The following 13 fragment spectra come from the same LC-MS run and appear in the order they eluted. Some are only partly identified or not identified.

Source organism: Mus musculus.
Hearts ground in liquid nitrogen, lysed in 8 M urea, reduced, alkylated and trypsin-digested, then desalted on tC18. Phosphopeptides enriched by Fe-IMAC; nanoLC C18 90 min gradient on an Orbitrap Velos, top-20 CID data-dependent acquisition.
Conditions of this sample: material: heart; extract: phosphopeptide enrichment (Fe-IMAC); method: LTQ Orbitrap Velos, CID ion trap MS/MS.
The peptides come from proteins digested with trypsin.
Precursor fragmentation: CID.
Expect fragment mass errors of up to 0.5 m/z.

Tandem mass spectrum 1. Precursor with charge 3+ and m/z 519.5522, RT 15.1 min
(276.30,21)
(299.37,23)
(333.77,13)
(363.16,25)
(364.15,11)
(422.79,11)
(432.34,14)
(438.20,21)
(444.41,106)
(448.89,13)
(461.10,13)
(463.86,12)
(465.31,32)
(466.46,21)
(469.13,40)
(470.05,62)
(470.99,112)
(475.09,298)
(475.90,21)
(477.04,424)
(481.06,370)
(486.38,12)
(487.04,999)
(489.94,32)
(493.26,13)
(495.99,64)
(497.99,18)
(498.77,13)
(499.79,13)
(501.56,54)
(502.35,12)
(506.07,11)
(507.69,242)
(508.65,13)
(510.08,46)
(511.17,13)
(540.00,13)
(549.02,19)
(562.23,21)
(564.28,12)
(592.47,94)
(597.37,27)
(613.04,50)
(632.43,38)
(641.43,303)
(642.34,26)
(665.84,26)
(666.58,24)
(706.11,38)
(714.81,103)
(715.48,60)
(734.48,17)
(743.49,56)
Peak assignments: 363.16 y3 | 510.08 y4 | 641.43 y12++ | 714.81 y13++ | 477.04 y13+++ | 743.49 y14++ | 481.06 b10++ | 592.47 y12-H3PO4++ | 665.84 y13-H3PO4++ | 444.41 y13-H3PO4+++ | 475.09 b11-H3PO4++ | 487.04 precursor-H3PO4+++ | 511.17 y4 13C
Proposed sequence: AGFGTKGSSS[Phospho]SM[Oxidation]TSR
ID confidence: toss-up, 40%
Runners-up: AGFGTKGS[Phospho]SSSM[Oxidation]TSR - long shot, 25%; AGFGTKGSS[Phospho]SSM[Oxidation]TSR - long shot, 25%; AGFGTKGSSSS[Phospho]M[Oxidation]TSR - long shot, 5%
Positional isomers that this scan does not fully resolve.
Protein's organism: Mus musculus

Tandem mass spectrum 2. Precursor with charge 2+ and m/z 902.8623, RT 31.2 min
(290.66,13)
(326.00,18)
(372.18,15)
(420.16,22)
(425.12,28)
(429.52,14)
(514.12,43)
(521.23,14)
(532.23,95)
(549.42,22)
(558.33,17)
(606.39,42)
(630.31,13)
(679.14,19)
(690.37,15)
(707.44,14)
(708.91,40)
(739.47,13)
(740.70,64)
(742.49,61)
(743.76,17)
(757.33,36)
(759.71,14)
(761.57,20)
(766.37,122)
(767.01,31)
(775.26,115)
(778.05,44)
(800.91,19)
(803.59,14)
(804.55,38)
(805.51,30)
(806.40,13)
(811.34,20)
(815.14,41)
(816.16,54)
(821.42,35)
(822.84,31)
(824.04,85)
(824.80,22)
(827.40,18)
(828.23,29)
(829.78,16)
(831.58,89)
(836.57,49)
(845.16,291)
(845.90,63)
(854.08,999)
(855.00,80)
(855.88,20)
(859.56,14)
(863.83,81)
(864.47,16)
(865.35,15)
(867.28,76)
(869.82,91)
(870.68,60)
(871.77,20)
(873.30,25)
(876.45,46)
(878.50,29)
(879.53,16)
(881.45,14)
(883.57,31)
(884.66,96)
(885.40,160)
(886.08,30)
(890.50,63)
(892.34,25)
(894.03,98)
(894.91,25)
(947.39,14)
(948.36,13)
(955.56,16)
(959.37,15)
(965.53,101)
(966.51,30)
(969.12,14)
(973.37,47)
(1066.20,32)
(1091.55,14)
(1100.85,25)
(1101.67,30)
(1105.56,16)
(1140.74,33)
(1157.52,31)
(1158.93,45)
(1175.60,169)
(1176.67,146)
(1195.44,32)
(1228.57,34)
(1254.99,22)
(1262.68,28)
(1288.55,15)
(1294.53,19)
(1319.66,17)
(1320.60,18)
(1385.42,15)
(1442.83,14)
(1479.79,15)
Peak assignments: 420.16 y4 | 549.42 y5 | 606.39 y6 | 821.42 y8 | 878.50 y9 | 965.53 y10 | 1175.60 y12 | 1262.68 y13 | 824.04 y16++ | 1157.52 y12-H2O | 775.26 y16-H3PO4++ | 532.23 b6-H3PO4 | 742.49 b8-H3PO4 | 854.08 precursor-H3PO4++ | 894.03 precursor-H2O++ | 879.53 y9 13C | 966.51 y10 13C | 1176.67 y12 13C
Proposed sequence: SAS[Phospho]C[Carbamidomethyl]GSPLSGNTGEGTSR
ID confidence: likely, 65%
Runners-up: S[Phospho]ASC[Carbamidomethyl]GSPLSGNTGEGTSR - long shot, 35%
Positional isomers that this scan does not fully resolve.
Protein's organism: Mus musculus

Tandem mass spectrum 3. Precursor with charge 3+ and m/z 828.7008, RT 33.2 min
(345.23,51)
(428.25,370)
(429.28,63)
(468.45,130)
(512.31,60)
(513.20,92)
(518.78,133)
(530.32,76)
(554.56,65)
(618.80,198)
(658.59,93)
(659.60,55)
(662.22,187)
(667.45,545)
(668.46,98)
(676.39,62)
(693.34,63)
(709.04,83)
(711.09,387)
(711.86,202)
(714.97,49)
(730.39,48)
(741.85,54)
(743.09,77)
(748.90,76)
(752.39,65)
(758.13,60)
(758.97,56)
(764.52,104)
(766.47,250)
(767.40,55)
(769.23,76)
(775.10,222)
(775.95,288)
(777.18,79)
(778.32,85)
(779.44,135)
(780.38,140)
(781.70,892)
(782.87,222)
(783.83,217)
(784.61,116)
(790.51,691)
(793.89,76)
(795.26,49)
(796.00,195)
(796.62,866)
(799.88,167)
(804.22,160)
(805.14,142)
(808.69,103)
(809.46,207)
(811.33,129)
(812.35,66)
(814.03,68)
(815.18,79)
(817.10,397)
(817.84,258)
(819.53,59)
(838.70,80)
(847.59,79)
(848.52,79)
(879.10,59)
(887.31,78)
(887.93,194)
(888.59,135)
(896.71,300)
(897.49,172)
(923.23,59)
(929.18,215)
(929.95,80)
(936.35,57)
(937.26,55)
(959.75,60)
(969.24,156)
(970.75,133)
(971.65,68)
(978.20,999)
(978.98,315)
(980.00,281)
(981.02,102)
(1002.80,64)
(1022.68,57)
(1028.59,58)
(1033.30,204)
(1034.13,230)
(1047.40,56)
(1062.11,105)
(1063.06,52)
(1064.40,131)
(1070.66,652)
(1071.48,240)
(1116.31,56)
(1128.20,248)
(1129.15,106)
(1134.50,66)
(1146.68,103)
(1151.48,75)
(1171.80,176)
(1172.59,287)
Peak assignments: 428.25 y4 | 518.78 y9++ | 618.80 y11++ | 667.45 y12++ | 711.09 y13++ | 775.10 y14++ | 896.71 y16++ | 978.20 y17++ | 1070.66 y19++ | 1128.20 y20++ | 1171.80 y21++ | 781.70 y21+++ | 345.23 b4 | 530.32 b6 | 693.34 b7 | 936.35 b9 | 1064.40 b10 | 1151.48 b11 | 847.59 y16-H3PO4++ | 929.18 y17-H3PO4++ | 513.20 b6-NH3 | 1047.40 b10-NH3 | 1028.59 b20-H3PO4++ | 1146.68 b22-H2O++ | 429.28 y4 13C
Proposed sequence: AASDGQYENQSPEATSPRS[Phospho]PGVR
ID confidence: likely, 65%
Runners-up: AASDGQYENQSPEATS[Phospho]PRSPGVR - long shot, 30%
Positional isomers that this scan does not fully resolve.
Protein's organism: Mus musculus

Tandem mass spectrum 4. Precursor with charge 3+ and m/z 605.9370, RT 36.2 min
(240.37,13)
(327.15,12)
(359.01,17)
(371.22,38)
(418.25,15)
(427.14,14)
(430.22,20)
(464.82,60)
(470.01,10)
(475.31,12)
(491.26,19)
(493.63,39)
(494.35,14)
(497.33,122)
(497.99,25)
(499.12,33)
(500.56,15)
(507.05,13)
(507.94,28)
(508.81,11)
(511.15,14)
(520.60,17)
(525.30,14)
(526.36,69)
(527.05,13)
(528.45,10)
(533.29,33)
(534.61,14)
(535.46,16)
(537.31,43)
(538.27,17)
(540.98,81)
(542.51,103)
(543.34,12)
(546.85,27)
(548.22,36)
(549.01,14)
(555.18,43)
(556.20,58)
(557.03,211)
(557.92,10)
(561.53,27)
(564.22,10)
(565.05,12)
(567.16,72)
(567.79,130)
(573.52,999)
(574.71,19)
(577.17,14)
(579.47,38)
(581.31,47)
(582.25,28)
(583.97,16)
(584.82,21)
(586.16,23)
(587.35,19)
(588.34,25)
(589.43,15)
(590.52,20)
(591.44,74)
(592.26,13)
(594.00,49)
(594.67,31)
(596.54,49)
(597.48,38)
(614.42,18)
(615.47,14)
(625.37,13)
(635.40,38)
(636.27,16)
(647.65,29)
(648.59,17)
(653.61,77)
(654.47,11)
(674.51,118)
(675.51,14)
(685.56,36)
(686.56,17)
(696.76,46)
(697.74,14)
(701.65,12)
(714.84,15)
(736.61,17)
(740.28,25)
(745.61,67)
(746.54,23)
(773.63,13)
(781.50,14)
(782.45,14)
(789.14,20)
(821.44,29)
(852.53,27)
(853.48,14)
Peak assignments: 371.22 y3 | 635.40 y5 | 497.33 y12+++ | 507.94 b9++ | 821.44 b14++ | 537.31 y5-H3PO4 | 542.51 b10-H3PO4++ | 674.51 b12-H3PO4++ | 573.52 precursor-H3PO4+++ | 636.27 y5 13C
Proposed sequence: [Gln->pyro-Glu]-QQSPSPIRHS[Phospho]PS[Phospho]PVR
ID confidence: very likely, 90%
Runners-up: none in contention
Share of listed intensity explained: 39%
Bonds covered: 5 of 14
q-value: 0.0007
Protein's organism: Mus musculus

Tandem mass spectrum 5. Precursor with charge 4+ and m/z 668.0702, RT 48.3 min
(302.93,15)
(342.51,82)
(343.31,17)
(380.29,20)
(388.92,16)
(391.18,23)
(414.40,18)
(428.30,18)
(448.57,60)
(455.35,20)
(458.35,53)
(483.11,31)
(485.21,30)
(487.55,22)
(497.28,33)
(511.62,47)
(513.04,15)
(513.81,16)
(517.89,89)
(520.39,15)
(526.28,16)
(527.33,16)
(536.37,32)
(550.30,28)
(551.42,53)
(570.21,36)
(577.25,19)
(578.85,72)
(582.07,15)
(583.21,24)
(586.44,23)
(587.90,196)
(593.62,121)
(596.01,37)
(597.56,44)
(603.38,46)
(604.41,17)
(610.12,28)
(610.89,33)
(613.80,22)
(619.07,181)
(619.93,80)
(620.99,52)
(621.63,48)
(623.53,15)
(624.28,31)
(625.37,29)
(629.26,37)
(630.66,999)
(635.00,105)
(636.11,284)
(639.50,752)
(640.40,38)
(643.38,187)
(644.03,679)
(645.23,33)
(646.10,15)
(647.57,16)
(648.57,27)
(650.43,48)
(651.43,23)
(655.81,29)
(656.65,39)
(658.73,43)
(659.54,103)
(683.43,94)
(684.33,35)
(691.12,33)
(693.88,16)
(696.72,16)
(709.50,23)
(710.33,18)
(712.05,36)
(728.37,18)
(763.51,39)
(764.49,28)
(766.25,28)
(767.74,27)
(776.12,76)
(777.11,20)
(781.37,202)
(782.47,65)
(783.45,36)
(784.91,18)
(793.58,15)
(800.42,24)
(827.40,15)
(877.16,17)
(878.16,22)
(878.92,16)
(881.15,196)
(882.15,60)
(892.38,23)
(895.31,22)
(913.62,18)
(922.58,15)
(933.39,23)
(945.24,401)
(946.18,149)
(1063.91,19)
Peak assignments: 583.21 y5 | 781.37 y7 | 643.38 b12++ | 881.15 b16++ | 587.90 b16+++ | 945.24 b17++ | 630.66 b17+++ | 485.21 y5-H3PO4 | 586.44 y6-H3PO4 | 683.43 y7-H3PO4 | 342.51 y7-H3PO4++ or y6++ | 517.89 b14+++ or y14-H2O+++ | 782.47 y7 13C
Proposed sequence: [Gln->pyro-Glu]-QGHREPVQGEIAHQPLQPTGPS[Phospho]SR
ID confidence: toss-up, 55%
Runners-up: [Gln->pyro-Glu]-QGHREPVQGEIAHQPLQPTGPSS[Phospho]R - toss-up, 40%
Positional isomers that this scan does not fully resolve.
Protein's organism: Mus musculus

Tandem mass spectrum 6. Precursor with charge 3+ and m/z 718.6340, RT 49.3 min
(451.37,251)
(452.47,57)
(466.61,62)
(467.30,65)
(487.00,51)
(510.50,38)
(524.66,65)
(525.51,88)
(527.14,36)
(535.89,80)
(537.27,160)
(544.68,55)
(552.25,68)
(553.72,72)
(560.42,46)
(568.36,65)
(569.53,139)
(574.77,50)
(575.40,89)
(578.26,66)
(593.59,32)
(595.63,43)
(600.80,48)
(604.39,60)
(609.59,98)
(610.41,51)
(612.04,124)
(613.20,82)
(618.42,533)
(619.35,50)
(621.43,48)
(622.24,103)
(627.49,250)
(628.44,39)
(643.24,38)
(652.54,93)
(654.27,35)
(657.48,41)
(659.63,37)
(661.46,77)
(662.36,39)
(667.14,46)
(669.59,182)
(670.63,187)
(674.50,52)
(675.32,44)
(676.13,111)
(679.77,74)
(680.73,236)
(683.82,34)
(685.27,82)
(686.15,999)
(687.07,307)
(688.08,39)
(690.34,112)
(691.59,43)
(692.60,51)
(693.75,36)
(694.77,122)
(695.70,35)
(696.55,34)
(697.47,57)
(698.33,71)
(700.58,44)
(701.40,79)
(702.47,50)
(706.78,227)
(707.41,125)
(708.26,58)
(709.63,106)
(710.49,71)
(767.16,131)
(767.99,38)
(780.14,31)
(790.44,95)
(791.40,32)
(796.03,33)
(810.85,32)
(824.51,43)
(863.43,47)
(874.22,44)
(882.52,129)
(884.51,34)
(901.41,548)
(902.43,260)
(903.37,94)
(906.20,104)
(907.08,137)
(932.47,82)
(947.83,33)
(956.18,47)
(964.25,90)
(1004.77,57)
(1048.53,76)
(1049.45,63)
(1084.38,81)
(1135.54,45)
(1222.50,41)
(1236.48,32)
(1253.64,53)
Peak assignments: 575.40 y5 | 690.34 y6 | 901.41 y8 | 451.37 y8++ | 1048.53 y9 | 1135.54 y10 | 1222.50 y11 | 612.04 y11++ | 767.16 y14++ | 622.24 b5 | 932.47 b8 | 1253.64 b11 | 627.49 b11++ | 676.13 b12++ | 790.44 b14++ | 652.54 y12-H2O++ | 578.26 b11-H3PO4++ | 618.42 b11-H2O++ | 683.82 b13-H3PO4++ | 686.15 precursor-H3PO4+++ | 902.43 y8 13C | 1049.45 y9 13C
Proposed sequence: S[Phospho]HSTEPNVSSFPNDPSPM[Oxidation]K
ID confidence: toss-up, 45%
Runners-up: SHS[Phospho]TEPNVSSFPNDPSPM[Oxidation]K - toss-up, 45%; SHST[Phospho]EPNVSSFPNDPSPM[Oxidation]K - long shot, 10%
Positional isomers that this scan does not fully resolve.
Protein's organism: Mus musculus

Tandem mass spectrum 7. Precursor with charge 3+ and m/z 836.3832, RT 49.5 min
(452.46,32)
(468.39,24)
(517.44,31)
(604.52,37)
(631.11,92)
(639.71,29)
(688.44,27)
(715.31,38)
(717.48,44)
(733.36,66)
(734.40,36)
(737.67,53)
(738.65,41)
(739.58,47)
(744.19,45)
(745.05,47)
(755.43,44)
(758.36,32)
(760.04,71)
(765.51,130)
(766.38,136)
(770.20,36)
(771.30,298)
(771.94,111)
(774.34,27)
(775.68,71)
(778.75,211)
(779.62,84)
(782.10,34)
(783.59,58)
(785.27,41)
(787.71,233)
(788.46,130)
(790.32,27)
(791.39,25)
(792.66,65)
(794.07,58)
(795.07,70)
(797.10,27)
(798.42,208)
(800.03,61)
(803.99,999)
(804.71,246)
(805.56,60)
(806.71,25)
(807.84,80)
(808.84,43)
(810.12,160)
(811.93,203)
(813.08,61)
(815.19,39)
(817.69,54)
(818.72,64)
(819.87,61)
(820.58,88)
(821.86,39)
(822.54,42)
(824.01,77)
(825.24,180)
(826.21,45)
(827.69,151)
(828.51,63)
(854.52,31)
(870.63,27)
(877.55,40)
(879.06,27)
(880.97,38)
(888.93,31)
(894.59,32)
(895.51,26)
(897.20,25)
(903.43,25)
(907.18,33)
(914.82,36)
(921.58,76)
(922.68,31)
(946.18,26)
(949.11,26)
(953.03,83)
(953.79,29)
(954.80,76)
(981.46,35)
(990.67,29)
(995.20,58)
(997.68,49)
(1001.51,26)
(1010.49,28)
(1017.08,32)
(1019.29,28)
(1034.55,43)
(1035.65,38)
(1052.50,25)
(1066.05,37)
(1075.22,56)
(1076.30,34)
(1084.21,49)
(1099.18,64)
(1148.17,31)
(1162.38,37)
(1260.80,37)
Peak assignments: 517.44 y4 | 820.58 y7 | 921.58 y8 | 1034.55 y9 | 1260.80 y11 | 631.11 y11++ | 766.38 b6 | 778.75 b20+++ | 739.58 b7-H3PO4 | 688.44 b12-H3PO4++ | 745.05 b13-H3PO4++ | 803.99 precursor-H3PO4+++ | 922.68 y8 13C
Proposed sequence: LVKEES[Phospho]ARSS[Phospho]PELTSESLTQR
ID confidence: toss-up, 60%
Runners-up: LVKEESARS[Phospho]S[Phospho]PELTSESLTQR - long shot, 25%; LVKEES[Phospho]ARS[Phospho]SPELTSESLTQR - long shot, 15%
Positional isomers that this scan does not fully resolve.
Protein's organism: Mus musculus

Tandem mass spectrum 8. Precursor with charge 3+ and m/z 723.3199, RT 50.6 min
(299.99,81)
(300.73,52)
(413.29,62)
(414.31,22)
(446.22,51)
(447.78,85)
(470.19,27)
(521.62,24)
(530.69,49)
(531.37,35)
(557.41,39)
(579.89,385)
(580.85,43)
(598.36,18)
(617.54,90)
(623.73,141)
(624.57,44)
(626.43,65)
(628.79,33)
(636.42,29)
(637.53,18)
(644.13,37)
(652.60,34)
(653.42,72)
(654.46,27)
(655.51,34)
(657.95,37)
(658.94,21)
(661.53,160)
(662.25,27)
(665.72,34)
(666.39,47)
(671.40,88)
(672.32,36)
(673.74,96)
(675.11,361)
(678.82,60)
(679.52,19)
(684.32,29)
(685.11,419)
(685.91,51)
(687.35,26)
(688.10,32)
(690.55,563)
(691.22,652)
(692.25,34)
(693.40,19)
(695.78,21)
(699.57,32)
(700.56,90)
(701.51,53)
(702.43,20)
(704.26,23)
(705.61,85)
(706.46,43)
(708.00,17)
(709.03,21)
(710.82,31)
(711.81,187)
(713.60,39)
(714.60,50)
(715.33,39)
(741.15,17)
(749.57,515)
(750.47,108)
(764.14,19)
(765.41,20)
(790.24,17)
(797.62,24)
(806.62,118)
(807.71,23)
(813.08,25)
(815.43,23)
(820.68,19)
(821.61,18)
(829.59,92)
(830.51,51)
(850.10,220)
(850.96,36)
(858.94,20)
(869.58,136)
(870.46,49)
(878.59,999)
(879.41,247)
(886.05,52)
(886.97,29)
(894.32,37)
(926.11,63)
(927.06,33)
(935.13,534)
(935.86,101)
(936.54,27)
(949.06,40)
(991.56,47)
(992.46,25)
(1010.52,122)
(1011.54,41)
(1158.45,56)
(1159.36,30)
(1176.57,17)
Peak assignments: 446.22 y4 | 894.32 y8 | 447.78 y8++ | 1158.45 y10 | 579.89 y10++ | 749.57 y13++ | 806.62 y14++ | 850.10 y15++ | 878.59 y16++ | 935.13 y17++ | 623.73 y17+++ | 991.56 y18++ | 661.53 y18+++ | 685.11 y19+++ | 299.99 b3 | 413.29 b4 | 470.19 b5 | 557.41 b6 | 671.40 b7 | 1010.52 b10 | 829.59 y16-H3PO4++ | 869.58 y16-H2O++ | 1176.57 b12-H3PO4 | 813.08 b16-H3PO4++ | 690.55 precursor-H3PO4+++ | 414.31 b4 13C | 672.32 b7 13C | 1011.54 b10 13C | 1159.36 y10 13C
Proposed sequence: DALLGSNPNKPS[Phospho]PPSS[Phospho]PSSR
ID confidence: likely, 80%
Runners-up: DALLGSNPNKPS[Phospho]PPS[Phospho]SPSSR - long shot, 10%
Positional isomers that this scan does not fully resolve.
Protein's organism: Mus musculus

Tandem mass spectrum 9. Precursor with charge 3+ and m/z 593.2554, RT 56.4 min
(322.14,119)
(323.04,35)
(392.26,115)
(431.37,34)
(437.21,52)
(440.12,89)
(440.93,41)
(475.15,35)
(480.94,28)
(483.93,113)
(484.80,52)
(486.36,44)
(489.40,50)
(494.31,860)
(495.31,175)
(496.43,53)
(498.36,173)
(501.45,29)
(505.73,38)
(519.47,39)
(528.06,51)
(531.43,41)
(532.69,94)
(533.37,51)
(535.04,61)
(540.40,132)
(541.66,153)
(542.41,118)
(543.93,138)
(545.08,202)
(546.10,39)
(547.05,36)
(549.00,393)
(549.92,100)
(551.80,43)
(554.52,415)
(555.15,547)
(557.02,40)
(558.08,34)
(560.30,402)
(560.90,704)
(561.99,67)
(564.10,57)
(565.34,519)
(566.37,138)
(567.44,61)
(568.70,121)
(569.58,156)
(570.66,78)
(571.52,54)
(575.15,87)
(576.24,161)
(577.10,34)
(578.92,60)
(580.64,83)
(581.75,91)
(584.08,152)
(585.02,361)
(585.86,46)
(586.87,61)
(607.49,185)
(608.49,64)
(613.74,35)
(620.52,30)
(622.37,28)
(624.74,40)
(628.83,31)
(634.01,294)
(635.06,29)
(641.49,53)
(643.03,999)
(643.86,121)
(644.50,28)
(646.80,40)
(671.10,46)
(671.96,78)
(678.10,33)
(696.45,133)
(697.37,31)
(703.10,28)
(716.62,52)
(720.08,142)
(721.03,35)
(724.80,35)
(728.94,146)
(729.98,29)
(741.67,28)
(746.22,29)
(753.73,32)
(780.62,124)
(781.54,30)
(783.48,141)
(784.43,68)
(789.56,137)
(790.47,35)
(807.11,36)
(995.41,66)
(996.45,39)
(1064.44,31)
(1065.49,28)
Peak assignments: 322.14 y2 | 437.21 y3 | 494.31 y4 | 565.34 y5 | 696.45 y6 | 783.48 y7 | 392.26 y7++ | 555.15 y10++ | 483.93 y13+++ | 789.56 y14++ | 486.36 b4 | 995.41 b9 | 498.36 b9++ | 541.66 b10++ | 607.49 b11++ | 643.03 b12++ | 728.94 b14++ | 780.62 y14-H2O++ | 634.01 b12-H2O++ | 622.37 b13-H3PO4++ | 720.08 b14-H2O++ | 560.90 precursor-H3PO4+++ | 495.31 y4 13C | 566.37 y5 13C | 697.37 y6 13C | 784.43 y7 13C | 996.45 b9 13C
Proposed sequence: SLERPSS[Phospho]SASMAGDFR
ID confidence: likely, 65%
Runners-up: SLERPSSS[Phospho]ASMAGDFR - long shot, 30%
Positional isomers that this scan does not fully resolve.
Protein's organism: Mus musculus

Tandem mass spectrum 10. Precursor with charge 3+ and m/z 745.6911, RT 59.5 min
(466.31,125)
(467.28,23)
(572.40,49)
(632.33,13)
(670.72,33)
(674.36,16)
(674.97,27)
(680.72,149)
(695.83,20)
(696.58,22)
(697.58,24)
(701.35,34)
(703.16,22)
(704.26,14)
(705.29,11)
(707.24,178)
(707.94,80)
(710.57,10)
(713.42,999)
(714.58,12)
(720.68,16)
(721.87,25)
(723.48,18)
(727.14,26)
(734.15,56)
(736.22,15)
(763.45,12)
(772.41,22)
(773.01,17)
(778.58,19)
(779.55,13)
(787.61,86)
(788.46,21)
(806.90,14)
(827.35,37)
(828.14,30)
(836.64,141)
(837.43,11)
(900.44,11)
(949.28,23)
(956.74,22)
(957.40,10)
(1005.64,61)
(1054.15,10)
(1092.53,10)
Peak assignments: 466.31 y4 | 572.40 y10++ | 680.72 y12++ | 703.16 y19+++ | 674.97 y13-H3PO4++ | 956.74 y18-H3PO4++ | 836.64 b16-H3PO4++ | 713.42 precursor-H3PO4+++ | 467.28 y4 13C
Proposed sequence: KPLSVS[Phospho]PSTDGLRSPS[Phospho]PPPR
ID confidence: likely, 75%
Runners-up: KPLSVS[Phospho]PSTDGLRS[Phospho]PSPPPR - long shot, 10%; KPLS[Phospho]VSPSTDGLRSPS[Phospho]PPPR - long shot, 10%
Positional isomers that this scan does not fully resolve.

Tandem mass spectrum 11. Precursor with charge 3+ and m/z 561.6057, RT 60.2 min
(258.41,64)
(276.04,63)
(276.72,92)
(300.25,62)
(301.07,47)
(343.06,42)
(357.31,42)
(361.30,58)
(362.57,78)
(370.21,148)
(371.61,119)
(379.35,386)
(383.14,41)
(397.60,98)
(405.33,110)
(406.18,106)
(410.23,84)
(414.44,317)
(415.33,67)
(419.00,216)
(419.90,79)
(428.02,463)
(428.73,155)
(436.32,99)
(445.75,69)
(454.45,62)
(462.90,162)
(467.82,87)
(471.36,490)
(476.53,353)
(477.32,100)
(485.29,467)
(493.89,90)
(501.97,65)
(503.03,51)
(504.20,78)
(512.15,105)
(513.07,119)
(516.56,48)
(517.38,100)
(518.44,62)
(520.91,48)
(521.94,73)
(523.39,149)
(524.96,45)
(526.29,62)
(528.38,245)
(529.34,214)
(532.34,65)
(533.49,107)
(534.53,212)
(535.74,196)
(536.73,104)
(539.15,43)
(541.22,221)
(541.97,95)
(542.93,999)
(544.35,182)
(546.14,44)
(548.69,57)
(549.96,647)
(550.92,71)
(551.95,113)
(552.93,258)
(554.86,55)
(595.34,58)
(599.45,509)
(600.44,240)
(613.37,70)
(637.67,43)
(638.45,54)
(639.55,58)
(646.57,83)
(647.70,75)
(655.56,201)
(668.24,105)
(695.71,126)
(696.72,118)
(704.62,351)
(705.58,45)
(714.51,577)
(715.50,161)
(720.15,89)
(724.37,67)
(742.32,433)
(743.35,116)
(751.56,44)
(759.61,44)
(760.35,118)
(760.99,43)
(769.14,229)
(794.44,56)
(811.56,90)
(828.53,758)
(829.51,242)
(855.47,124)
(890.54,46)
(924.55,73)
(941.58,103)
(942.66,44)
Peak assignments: 599.45 y5 | 714.51 y6 | 828.53 y7 | 941.58 y8 | 471.36 y8++ | 512.15 b4 | 613.37 b5 | 742.32 b6 | 855.47 b7 | 428.02 b7++ | 485.29 b8++ | 542.93 b9++ | 704.62 b12++ | 769.14 b13++ | 724.37 b6-H2O | 379.35 b7-H3PO4++ | 436.32 b8-H3PO4++ | 493.89 b9-H3PO4++ | 655.56 b12-H3PO4++ | 720.15 b13-H3PO4++ | 600.44 y5 13C | 715.50 y6 13C | 743.35 b6 13C | 829.51 y7 13C | 942.66 y8 13C
Proposed sequence: S[Phospho]RSTTELNDPLIEK
ID confidence: toss-up, 55%
Runners-up: SRS[Phospho]TTELNDPLIEK - long shot, 35%; SRST[Phospho]TELNDPLIEK - long shot, 5%
Positional isomers that this scan does not fully resolve.
Protein's organism: Mus musculus

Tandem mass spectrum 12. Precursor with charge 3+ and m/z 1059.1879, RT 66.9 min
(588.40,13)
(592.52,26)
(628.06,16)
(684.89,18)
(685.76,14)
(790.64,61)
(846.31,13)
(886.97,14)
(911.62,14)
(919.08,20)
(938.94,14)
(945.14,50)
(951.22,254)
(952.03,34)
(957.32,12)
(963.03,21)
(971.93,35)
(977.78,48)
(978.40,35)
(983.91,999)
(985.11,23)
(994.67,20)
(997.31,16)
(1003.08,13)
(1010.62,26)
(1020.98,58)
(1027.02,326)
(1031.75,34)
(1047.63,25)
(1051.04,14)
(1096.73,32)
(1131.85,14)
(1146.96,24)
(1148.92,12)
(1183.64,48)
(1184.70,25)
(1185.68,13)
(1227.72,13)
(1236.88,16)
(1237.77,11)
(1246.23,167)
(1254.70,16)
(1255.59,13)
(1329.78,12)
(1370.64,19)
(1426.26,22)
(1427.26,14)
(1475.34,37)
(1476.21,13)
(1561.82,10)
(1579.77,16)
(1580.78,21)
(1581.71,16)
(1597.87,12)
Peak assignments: 1183.64 y11 | 592.52 y11++ | 1031.75 y20++ | 1146.96 y22++ | 951.22 y27+++ | 983.91 y28+++ | 1010.62 b29+++ | 1027.02 precursor-H3PO4+++ | 1184.70 y11 13C
Proposed sequence: VKPPPS[Phospho]PTTEGPSLQPDLAPEEAAGTQRPK
ID confidence: likely, 70%
Runners-up: VKPPPSPT[Phospho]TEGPSLQPDLAPEEAAGTQRPK - long shot, 10%; VKPPPSPTT[Phospho]EGPSLQPDLAPEEAAGTQRPK - long shot, 5%
Positional isomers that this scan does not fully resolve.
Protein's organism: Mus musculus

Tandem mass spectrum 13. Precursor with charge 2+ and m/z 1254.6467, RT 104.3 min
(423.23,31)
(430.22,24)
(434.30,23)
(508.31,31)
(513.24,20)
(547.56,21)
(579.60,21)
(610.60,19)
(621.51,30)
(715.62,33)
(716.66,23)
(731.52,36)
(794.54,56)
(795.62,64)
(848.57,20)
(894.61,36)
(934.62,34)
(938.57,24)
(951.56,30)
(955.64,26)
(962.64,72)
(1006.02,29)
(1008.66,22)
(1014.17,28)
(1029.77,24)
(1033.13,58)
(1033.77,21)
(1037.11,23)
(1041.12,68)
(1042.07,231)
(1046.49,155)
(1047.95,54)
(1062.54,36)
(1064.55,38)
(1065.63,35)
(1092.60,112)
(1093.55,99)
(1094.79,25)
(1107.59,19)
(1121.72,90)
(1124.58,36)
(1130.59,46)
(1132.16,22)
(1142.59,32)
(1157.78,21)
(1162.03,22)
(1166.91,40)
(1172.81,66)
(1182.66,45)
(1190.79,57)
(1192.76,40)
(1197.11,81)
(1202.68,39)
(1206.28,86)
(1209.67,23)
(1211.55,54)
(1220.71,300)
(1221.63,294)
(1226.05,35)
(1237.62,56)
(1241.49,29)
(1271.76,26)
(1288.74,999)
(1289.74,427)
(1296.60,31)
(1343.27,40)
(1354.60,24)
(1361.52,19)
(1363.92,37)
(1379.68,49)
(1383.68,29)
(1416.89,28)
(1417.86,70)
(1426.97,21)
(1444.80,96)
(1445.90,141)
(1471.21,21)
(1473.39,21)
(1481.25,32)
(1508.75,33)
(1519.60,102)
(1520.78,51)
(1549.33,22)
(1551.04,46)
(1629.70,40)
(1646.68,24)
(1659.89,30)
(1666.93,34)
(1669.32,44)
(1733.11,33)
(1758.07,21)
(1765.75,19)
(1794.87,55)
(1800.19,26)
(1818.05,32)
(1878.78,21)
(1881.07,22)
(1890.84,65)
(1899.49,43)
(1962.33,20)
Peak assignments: 1092.60 y10 | 1288.74 y12 | 1444.80 y14 | 621.51 b6 | 951.56 b10 | 1064.55 b11 | 1121.72 b12 | 1220.71 b13 | 1416.89 b15 | 1190.79 y12-H3PO4 | 1271.76 y12-NH3 | 934.62 b10-NH3 | 1046.49 b11-H2O | 1202.68 b13-H2O | 1093.55 y10 13C | 1289.74 y12 13C
Proposed sequence: [Gln->pyro-Glu]-QFPAPPASATLGVPVS[Phospho]PLPATEGLK
ID confidence: very likely, 90%
Runners-up: none in contention
Share of listed intensity explained: 42%
Bonds covered: 6 of 24
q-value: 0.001
Protein's organism: Mus musculus